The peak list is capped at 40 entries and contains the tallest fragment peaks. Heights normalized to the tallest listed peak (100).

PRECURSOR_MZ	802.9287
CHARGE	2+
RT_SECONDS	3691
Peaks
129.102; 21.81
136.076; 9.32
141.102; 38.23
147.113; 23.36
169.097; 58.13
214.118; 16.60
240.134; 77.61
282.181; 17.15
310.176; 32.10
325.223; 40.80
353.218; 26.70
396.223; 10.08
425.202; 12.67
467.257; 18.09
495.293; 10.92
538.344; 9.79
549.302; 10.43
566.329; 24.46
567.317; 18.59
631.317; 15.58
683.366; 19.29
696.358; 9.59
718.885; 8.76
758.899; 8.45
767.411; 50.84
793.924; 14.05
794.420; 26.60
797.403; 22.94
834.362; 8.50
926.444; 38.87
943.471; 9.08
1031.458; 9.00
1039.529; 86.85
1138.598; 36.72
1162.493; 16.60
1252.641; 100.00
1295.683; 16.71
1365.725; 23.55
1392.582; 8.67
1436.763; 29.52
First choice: APAINVLETEKEYK - 0.99
Modified residues: none | Theoretical neutral mass: 1603.8457 Da | Mass error: -1.8 ppm | Intensity explained: 91% | Measured neutral mass: 1603.843 Da | Order taken from the database: K11-E12
Marked peaks: 129.102 = y1-H2O | 136.076 = imm Y | 141.102 = a2 | 147.113 = y1 | 169.097 = b2 | 214.118 = internal-NV | 240.134 = b3 | 282.181 = internal-PAI | 310.176 = y2 | 325.223 = a4 | 353.218 = b4 | 396.223 = internal-PAIN | 467.257 = b5 | 495.293 = internal-PAINV | 549.302 = b6-NH3 | 566.329 = b6 | 567.317 = y4 | 683.366 = y11++ | 696.358 = y5 | 718.885 = y12++ | 758.899 = y13-NH3++ | 767.411 = y13++ | 793.924 = parent-H2O++ | 794.420 = parent-NH3++ | 797.403 = y6 | 926.444 = y7 | 1039.529 = y8 | 1138.598 = y9 | 1252.641 = y10 | 1295.683 = b12 | 1365.725 = y11 | 1436.763 = y12

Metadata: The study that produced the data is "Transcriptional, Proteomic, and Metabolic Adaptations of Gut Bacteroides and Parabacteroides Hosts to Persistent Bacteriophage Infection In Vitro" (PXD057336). Enzyme: trypsin. Fragmentation: HCD; instrument: Orbitrap Exploris 480.